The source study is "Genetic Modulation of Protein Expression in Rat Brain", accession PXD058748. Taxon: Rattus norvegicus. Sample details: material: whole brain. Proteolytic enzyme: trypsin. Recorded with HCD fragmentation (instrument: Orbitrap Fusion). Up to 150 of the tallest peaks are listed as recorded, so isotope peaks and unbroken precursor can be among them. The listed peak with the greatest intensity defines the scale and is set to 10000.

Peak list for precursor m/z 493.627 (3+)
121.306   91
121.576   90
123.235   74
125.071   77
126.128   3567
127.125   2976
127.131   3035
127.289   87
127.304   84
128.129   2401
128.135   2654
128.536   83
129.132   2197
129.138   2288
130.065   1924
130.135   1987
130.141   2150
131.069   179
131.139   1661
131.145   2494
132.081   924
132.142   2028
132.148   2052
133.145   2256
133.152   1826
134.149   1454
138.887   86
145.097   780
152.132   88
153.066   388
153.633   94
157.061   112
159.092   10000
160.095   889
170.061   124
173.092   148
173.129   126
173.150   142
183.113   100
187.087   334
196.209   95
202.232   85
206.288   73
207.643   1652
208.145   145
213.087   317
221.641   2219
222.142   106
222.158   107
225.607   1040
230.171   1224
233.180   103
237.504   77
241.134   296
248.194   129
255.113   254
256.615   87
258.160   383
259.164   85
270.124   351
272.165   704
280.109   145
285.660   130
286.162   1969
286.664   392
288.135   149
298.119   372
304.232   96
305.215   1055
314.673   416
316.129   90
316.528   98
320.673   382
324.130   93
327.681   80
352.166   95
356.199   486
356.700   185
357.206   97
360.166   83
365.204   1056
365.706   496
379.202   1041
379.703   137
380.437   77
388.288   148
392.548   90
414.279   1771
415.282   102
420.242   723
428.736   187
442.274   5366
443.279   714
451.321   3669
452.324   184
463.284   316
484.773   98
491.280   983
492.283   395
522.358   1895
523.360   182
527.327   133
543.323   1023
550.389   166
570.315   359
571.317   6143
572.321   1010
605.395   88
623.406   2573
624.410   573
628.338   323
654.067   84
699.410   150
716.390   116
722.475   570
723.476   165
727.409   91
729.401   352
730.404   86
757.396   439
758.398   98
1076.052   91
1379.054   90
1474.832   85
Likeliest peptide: (+304.21)-HEWVTAK(+304.21) - 0.99
PTMs: a TMTpro tag on the N-terminus and a TMTpro tag on K7
Chemical formula: C56[13C]14H109N13[15N]4O17
Theoretical neutral mass: 1477.8538 Da
Explained intensity: 80%
Bond coverage: 6 of 6
Precursor neutral mass: 1477.859 Da
Order not fixed by the main ion series: none
Peak annotations:
- y1, 451.321
- y2, 522.358
- y3, 623.406
- y4, 722.475
- b1, 442.274
- b1(2+), 221.641
- b2, 571.317
- b2(2+), 286.162
- b3, 757.396
- b3(2+), 379.202
- b4(2+), 428.736
- y3-H2O, 605.395
- a1, 414.279
- a2, 543.323
- a3, 729.401
- internal TA-CO, 145.097
- internal TA, 173.092
- internal EW-CO, 288.135
- internal EW-H2O, 298.119
- internal EW, 316.129
- imm W, 159.092
- intact tag, 305.215
- reporter ion, 126.128
- reporter ion, 127.125
- reporter ion, 127.131
- reporter ion, 128.129
- reporter ion, 128.135
- reporter ion, 129.132
- reporter ion, 129.138
- reporter ion, 130.135
- reporter ion, 130.141
- reporter ion, 131.139
- reporter ion, 131.145
- reporter ion, 132.142
- reporter ion, 132.148
- reporter ion, 133.145
- reporter ion, 133.152
- reporter ion, 134.149
- imm W iso1, 160.095
- b1(2+) iso1, 222.142
- b2(2+) iso1, 286.664
- b3(2+) iso1, 379.703
- a1 iso1, 415.282
- b1 iso1, 443.279
- y1 iso1, 452.324
- y2 iso1, 523.360
- b2 iso1, 572.321
- y3 iso1, 624.410
- y4 iso1, 723.476
- a3 iso1, 730.404
- b3 iso1, 758.398